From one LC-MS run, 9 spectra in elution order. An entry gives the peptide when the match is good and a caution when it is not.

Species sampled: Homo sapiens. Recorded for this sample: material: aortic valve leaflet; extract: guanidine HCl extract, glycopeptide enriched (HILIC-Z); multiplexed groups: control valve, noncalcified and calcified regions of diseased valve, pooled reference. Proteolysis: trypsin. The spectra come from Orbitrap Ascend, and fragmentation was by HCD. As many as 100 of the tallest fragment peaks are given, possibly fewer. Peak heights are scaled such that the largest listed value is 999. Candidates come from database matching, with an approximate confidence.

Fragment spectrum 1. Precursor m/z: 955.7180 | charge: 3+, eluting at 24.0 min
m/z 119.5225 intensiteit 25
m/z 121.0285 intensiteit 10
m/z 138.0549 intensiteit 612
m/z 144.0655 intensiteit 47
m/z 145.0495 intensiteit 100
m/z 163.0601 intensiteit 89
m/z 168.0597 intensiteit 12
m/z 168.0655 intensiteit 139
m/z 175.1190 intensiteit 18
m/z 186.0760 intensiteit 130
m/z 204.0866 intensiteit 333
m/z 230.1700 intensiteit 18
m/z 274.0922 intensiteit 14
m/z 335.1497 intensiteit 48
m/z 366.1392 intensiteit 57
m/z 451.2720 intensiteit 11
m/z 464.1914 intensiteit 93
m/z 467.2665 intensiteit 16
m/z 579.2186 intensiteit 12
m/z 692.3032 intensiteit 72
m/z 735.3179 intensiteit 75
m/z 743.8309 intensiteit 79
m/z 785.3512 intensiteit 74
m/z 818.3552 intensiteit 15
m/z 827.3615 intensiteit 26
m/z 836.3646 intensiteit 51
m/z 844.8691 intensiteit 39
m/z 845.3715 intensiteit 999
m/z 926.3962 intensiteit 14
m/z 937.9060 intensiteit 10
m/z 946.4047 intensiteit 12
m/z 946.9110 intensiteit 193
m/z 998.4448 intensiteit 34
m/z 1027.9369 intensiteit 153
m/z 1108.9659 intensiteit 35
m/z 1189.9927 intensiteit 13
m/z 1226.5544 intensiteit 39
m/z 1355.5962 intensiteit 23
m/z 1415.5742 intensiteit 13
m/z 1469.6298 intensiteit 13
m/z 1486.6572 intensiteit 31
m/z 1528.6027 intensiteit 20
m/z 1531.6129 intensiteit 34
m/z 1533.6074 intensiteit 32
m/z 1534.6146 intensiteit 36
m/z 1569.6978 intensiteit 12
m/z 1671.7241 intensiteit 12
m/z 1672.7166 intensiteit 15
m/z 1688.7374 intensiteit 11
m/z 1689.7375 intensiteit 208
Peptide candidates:
1. [TMTpro]-N[Glycan:HexNAc2Hex6]C[Carbamidomethyl]TDIDEC[Carbamidomethyl]R (0.90)
Calculated mass: 2864.1270 Da | Precursor mass error: +1.8 ppm | Precursor neutral mass: 2864.132 Da | Stretches of unproven order: N1-D4
Assigned peaks: {"138.0549": "oxonium HexNAc fragment", "144.0655": "oxonium HexNAc fragment", "168.0655": "oxonium HexNAc-2H2O", "175.1190": "y1", "186.0760": "oxonium HexNAc-H2O", "204.0866": "oxonium HexNAc", "335.1497": "y2", "366.1392": "oxonium HexHexNAc", "464.1914": "y3", "579.2186": "y4", "692.3032": "y5", "743.8309": "Y0 2+", "845.3715": "Y1 2+", "946.9110": "Y2 2+", "1027.9369": "Y3 2+", "1108.9659": "Y4 2+", "1189.9927": "Y5 2+", "1486.6572": "Y0", "1689.7375": "Y1"}

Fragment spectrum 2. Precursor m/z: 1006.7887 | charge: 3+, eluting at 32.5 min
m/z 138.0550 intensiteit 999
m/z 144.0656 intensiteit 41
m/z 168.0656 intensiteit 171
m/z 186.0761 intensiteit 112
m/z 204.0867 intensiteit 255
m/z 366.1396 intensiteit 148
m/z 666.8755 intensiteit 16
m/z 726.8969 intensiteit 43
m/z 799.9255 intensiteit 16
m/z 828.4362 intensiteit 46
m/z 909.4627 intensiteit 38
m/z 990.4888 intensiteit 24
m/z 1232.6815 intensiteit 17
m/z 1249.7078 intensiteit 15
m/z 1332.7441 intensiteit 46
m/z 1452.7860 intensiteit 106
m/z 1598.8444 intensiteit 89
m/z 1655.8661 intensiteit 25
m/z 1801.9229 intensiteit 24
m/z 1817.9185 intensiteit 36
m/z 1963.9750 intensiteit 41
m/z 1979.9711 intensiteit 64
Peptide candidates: unknown
Precursor neutral mass: 3017.344 Da

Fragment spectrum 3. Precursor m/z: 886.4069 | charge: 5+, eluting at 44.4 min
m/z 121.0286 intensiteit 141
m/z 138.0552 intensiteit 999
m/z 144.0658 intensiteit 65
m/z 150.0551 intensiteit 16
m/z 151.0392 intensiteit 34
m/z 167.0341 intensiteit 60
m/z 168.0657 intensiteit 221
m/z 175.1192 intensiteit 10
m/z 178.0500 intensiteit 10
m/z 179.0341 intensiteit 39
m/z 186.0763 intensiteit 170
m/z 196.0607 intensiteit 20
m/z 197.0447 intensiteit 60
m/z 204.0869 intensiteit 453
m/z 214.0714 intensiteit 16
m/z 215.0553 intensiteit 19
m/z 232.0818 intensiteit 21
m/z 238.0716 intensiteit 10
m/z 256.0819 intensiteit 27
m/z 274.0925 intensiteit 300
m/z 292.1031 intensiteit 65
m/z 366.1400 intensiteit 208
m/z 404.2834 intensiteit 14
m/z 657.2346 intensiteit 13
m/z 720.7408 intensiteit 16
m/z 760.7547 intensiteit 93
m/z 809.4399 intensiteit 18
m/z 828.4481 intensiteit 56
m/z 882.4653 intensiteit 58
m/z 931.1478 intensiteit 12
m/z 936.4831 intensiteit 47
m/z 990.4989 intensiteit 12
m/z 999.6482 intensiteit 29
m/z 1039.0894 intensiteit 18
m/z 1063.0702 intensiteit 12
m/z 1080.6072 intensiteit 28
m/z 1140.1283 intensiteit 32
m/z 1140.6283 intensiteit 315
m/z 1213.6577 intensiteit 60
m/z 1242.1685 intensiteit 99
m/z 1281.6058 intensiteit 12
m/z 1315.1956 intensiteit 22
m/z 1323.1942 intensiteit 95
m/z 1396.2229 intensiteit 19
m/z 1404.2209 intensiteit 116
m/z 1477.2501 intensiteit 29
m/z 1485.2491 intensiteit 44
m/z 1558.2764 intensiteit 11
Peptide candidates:
1. [TMTpro]-VYK[TMTpro]PSAGN[Glycan:HexNAc4Hex5Fuc1NeuAc2]NSLYR (0.90)
Calculated mass: 4426.9917 Da | Precursor mass error: +1.5 ppm | Protein: Beta-2-glycoprotein 1 (APOH, P02749) | Protein positions: 155-167 | Precursor neutral mass: 4426.998 Da | Stretches of unproven order: Y2-K3, P4-Y12
Assigned peaks: {"138.0552": "oxonium HexNAc fragment", "144.0658": "oxonium HexNAc fragment", "168.0657": "oxonium HexNAc-2H2O", "175.1192": "y1", "186.0763": "oxonium HexNAc-H2O", "204.0869": "oxonium HexNAc", "274.0925": "oxonium NeuAc-H2O", "292.1031": "oxonium NeuAc", "366.1400": "oxonium HexHexNAc", "404.2834": "b1", "657.2346": "oxonium HexHexNAcNeuAc", "760.7547": "Y1 3+", "809.4399": "Y1+Fuc 3+", "828.4481": "y12-H2O 2+", "882.4653": "Y3 3+", "936.4831": "Y4 3+", "990.4989": "Y5 3+", "999.6482": "b3", "1039.0894": "Y0 2+", "1140.6283": "Y1 2+", "1213.6577": "Y1+Fuc 2+", "1242.1685": "Y2 2+", "1315.1956": "Y2+Fuc 2+", "1323.1942": "Y3 2+", "1404.2209": "Y4 2+", "1485.2491": "Y5 2+"}

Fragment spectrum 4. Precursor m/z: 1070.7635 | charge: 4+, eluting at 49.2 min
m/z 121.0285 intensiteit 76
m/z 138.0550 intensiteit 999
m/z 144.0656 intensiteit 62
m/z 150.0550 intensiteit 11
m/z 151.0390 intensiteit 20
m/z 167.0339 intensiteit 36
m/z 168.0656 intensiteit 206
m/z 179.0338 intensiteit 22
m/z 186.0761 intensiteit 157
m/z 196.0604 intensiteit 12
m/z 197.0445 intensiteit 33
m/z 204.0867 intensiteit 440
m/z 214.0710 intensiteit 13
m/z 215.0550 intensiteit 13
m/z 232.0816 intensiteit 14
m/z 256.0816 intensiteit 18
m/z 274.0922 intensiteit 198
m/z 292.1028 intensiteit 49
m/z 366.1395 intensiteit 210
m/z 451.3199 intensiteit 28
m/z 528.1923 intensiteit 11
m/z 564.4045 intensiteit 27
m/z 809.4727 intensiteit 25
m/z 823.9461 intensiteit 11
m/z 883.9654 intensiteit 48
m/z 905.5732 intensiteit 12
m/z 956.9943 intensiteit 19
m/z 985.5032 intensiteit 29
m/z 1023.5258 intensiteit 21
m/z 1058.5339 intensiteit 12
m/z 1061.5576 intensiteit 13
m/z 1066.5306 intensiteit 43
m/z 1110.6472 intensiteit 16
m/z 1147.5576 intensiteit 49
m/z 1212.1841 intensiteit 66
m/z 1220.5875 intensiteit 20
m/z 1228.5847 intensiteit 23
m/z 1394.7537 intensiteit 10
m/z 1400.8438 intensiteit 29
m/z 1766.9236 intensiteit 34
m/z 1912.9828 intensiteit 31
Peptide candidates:
1. [TMTpro]-ANTTQPGIVEGGQVLK[TMTpro] with an N-glycan of about 2060 Da, composition not settled (0.90)
Precursor neutral mass: 4279.025 Da
Assigned peaks: {"138.0550": "oxonium HexNAc fragment", "144.0656": "oxonium HexNAc fragment", "168.0656": "oxonium HexNAc-2H2O", "186.0761": "oxonium HexNAc-H2O", "204.0867": "oxonium HexNAc", "274.0922": "oxonium NeuAc-H2O", "292.1028": "oxonium NeuAc", "366.1395": "oxonium HexHexNAc", "451.3199": "y1", "528.1923": "oxonium Hex2HexNAc", "564.4045": "y2", "905.5732": "y6", "1110.6472": "Y0 2+", "1212.1841": "Y1 2+", "1394.7537": "Y3 2+", "1400.8438": "y11"}

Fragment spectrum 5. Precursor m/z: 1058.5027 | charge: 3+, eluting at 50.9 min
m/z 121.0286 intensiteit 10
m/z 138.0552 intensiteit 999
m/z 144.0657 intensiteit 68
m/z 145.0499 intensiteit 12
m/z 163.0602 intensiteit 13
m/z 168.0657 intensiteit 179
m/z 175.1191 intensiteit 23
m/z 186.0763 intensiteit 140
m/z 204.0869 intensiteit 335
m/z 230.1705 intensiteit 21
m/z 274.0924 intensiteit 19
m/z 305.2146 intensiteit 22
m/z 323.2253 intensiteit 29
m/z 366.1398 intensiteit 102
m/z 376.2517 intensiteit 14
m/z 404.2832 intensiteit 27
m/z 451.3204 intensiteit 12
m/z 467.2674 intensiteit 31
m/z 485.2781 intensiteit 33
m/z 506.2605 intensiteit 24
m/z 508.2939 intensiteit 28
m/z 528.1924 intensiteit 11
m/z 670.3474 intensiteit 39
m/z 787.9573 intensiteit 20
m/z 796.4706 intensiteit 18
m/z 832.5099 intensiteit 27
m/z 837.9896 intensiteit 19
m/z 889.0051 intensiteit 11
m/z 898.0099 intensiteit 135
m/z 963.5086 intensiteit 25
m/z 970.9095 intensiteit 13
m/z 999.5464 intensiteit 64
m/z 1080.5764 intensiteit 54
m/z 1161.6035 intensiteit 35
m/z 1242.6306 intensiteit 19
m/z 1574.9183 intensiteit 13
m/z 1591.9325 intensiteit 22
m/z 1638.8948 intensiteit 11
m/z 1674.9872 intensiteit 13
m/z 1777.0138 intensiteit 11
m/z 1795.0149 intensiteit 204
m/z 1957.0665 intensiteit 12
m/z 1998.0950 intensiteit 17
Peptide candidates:
1. [TMTpro]-VSLLDN[Glycan:HexNAc3Hex6]GTLTVR (0.90)
Calculated mass: 3172.4816 Da | Precursor mass error: +1.5 ppm | Protein: Matrix-remodeling-associated protein 5 (MXRA5, Q9NR99) | Protein positions: 2688-2699 | Precursor neutral mass: 3172.486 Da | Stretches of unproven order: S2-D5, N6-V11
Assigned peaks: {"138.0552": "oxonium HexNAc fragment", "144.0657": "oxonium HexNAc fragment", "168.0657": "oxonium HexNAc-2H2O", "175.1191": "y1", "186.0763": "oxonium HexNAc-H2O", "204.0869": "oxonium HexNAc", "305.2146": "whole tag", "366.1398": "oxonium HexHexNAc", "404.2832": "b1", "528.1924": "oxonium Hex2HexNAc", "796.4706": "Y0 2+", "832.5099": "b5", "898.0099": "Y1 2+", "999.5464": "Y2 2+", "1080.5764": "Y3 2+", "1161.6035": "Y4 2+", "1242.6306": "Y5 2+", "1591.9325": "Y0", "1795.0149": "Y1", "1998.0950": "Y2"}

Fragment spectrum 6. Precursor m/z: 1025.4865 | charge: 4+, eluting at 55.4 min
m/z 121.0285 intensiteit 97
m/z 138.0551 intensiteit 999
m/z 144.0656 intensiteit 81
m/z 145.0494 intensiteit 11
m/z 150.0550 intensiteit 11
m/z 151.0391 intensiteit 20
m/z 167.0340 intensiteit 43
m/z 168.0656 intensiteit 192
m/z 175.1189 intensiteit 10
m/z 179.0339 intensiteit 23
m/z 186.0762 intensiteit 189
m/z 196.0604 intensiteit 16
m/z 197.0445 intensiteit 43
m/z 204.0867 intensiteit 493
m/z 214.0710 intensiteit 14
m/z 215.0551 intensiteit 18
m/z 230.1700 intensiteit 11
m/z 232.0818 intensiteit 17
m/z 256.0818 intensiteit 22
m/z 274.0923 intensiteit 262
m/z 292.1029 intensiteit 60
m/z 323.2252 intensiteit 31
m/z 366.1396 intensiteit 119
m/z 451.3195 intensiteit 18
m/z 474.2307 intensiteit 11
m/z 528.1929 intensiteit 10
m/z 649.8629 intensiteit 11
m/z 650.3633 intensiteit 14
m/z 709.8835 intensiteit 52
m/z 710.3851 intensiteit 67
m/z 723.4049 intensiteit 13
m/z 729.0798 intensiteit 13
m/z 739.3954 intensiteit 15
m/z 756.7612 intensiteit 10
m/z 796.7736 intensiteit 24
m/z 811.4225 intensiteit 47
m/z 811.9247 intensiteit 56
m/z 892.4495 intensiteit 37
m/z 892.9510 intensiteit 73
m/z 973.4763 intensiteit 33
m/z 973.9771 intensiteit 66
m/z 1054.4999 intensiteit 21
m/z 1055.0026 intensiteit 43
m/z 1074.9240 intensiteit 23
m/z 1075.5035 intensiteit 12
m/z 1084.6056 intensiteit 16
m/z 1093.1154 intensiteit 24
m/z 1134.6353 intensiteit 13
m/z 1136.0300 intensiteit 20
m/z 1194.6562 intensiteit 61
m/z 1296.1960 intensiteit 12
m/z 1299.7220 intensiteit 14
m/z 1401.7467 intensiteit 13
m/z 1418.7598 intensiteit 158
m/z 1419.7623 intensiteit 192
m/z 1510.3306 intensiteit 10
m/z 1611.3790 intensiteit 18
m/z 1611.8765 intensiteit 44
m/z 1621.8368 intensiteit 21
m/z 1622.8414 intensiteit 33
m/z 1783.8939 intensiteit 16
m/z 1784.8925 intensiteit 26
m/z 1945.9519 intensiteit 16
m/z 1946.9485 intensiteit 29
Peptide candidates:
1. [TMTpro]-TFADLAAHN[Glycan:HexNAc4Hex5NeuAc1]QTFLK[TMTpro] (0.90)
Calculated mass: 4097.8959 Da | Precursor mass error: +5.1 ppm | Protein: Collagen alpha-6(VI) chain (COL6A6, A6NMZ7) | Protein positions: 392-405 | Precursor neutral mass: 4097.917 Da | Stretches of unproven order: T1-D4, L5-F12
Assigned peaks: {"138.0551": "oxonium HexNAc fragment", "144.0656": "oxonium HexNAc fragment", "168.0656": "oxonium HexNAc-2H2O", "186.0762": "oxonium HexNAc-H2O", "204.0867": "oxonium HexNAc", "274.0923": "oxonium NeuAc-H2O", "292.1029": "oxonium NeuAc", "366.1396": "oxonium HexHexNAc", "451.3195": "y1", "528.1929": "oxonium Hex2HexNAc", "729.0798": "Y0 3+", "739.3954": "b4", "796.7736": "Y1 3+", "811.4225": "b12 2+", "811.9247": "b12 2+ 13C", "1093.1154": "Y0 2+", "1194.6562": "Y1 2+", "1296.1960": "Y2 2+", "1621.8368": "b12", "1622.8414": "b12 13C"}

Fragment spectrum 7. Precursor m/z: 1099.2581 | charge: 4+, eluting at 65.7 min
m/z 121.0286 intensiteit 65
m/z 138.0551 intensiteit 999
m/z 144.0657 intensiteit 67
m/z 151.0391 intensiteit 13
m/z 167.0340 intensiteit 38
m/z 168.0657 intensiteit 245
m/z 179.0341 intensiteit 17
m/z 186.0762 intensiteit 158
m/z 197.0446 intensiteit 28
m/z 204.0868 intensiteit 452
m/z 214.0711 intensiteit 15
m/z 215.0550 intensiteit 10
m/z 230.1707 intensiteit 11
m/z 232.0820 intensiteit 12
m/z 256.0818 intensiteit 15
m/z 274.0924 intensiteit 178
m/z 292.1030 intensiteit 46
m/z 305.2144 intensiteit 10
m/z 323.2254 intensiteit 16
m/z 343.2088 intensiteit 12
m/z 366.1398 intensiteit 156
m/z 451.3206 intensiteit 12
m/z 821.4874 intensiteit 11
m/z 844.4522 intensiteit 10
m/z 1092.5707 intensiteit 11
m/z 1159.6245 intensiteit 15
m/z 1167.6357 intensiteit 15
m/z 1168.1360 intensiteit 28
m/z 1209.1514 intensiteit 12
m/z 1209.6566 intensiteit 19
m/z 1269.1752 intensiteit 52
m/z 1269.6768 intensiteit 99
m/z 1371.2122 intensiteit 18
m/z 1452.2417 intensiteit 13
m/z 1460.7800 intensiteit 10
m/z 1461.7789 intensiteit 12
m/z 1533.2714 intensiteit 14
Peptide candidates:
1. [TMTpro]-GPNLTSPASITFTTGLEAPR, glycosylated (about 2060 Da of glycan, composition uncertain) (0.90)
Precursor neutral mass: 4393.003 Da
Assigned peaks: {"138.0551": "oxonium HexNAc fragment", "144.0657": "oxonium HexNAc fragment", "168.0657": "oxonium HexNAc-2H2O", "186.0762": "oxonium HexNAc-H2O", "204.0868": "oxonium HexNAc", "274.0924": "oxonium NeuAc-H2O", "292.1030": "oxonium NeuAc", "305.2144": "whole tag", "343.2088": "y3", "366.1398": "oxonium HexHexNAc", "844.4522": "y8", "1092.5707": "y10", "1167.6357": "Y0 2+", "1168.1360": "Y0 2+ 13C", "1269.1752": "Y1 2+", "1269.6768": "Y1 2+ 13C", "1460.7800": "y14", "1461.7789": "y14 13C"}

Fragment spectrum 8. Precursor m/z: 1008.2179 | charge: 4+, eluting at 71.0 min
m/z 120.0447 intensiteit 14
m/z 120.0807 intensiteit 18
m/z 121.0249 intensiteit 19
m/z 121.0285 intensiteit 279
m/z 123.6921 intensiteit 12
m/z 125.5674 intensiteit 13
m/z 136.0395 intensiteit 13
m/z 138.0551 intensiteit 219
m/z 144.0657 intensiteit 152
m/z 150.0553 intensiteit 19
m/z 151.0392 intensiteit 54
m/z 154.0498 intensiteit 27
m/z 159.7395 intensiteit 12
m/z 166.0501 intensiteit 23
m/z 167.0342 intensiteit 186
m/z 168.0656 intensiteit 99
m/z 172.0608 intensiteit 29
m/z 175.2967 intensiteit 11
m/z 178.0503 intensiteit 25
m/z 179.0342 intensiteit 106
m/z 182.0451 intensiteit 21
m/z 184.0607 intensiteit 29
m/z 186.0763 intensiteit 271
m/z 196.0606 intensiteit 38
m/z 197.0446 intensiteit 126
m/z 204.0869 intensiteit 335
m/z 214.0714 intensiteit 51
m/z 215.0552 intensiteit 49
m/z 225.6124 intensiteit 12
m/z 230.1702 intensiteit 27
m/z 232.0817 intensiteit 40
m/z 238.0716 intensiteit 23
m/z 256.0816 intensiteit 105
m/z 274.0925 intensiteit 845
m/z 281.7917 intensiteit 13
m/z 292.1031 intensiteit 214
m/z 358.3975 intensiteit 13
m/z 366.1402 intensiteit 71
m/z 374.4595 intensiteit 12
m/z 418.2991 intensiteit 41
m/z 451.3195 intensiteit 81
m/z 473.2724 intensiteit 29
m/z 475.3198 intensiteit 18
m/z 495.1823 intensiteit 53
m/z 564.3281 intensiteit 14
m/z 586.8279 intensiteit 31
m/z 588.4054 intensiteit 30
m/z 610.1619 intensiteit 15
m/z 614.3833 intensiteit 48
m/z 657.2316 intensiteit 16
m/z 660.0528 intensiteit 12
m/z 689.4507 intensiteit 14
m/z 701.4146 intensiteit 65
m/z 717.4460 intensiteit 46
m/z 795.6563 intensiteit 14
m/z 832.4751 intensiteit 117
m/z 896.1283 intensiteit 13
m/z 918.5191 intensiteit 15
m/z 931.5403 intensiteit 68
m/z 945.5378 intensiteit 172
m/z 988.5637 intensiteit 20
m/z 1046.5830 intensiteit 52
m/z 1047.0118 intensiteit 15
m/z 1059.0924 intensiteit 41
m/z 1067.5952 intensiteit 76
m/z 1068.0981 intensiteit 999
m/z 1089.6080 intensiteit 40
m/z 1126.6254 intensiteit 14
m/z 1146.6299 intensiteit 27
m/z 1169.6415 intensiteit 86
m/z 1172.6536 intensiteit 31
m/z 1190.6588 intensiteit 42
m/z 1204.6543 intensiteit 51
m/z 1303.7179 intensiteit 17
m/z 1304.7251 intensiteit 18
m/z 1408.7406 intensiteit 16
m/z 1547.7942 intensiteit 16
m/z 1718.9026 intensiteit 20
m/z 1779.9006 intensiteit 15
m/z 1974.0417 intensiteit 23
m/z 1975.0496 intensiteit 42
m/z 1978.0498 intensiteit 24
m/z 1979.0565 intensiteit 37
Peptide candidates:
1. [TMTpro]-LGLEDVGTTPFSYK[TMTpro] plus O-linked sugar of composition HexNAc2Hex2NeuAc4 (+1894.646 Da), site not determined (0.90)
Precursor neutral mass: 4028.842 Da
Assigned peaks: {"120.0807": "immonium F", "138.0551": "oxonium HexNAc fragment", "144.0657": "oxonium HexNAc fragment", "168.0656": "oxonium HexNAc-2H2O", "186.0763": "oxonium HexNAc-H2O", "204.0869": "oxonium HexNAc", "274.0925": "oxonium NeuAc-H2O", "292.1031": "oxonium NeuAc", "366.1402": "oxonium HexHexNAc", "418.2991": "b1", "451.3195": "y1", "473.2724": "y5 2+", "475.3198": "b2", "588.4054": "b3", "614.3833": "y2", "657.2316": "oxonium HexHexNAcNeuAc", "689.4507": "a4", "701.4146": "y3", "717.4460": "b4", "832.4751": "b5", "931.5403": "b6", "945.5378": "y5", "988.5637": "b7", "1046.5830": "y6", "1068.0981": "Y0 2+", "1089.6080": "b8", "1169.6415": "Y1 2+", "1172.6536": "b9-H2O", "1190.6588": "b9", "1204.6543": "y8", "1303.7179": "y9", "1304.7251": "y9 13C", "1547.7942": "y11"}

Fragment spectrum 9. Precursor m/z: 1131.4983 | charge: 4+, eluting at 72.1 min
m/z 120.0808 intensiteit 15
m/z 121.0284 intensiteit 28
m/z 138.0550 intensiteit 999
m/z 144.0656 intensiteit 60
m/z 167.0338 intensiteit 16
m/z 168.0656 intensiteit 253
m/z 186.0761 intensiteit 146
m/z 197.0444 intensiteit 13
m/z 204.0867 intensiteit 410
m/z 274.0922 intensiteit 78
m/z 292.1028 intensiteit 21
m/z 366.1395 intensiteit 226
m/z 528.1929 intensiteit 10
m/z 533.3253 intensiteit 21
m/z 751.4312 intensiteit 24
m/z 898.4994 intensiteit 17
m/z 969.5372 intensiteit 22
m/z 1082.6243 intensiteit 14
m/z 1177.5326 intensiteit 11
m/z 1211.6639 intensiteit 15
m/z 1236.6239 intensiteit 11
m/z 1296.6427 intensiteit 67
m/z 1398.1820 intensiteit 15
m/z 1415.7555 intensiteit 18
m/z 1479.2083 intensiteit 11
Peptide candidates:
1. [TMTpro]-LDAFFALEGFPTEPNSSSR with an N-glycan of about 2134 Da, composition not settled (0.90)
Precursor neutral mass: 4521.964 Da
Assigned peaks: {"120.0808": "immonium F", "138.0550": "oxonium HexNAc fragment", "144.0656": "oxonium HexNAc fragment", "168.0656": "oxonium HexNAc-2H2O", "186.0761": "oxonium HexNAc-H2O", "204.0867": "oxonium HexNAc", "366.1395": "oxonium HexHexNAc", "528.1929": "oxonium Hex2HexNAc", "533.3253": "b2", "751.4312": "b4", "898.4994": "b5", "969.5372": "b6", "1082.6243": "b7", "1211.6639": "b8", "1296.6427": "Y1 2+", "1398.1820": "Y2 2+", "1415.7555": "b10", "1479.2083": "Y3 2+"}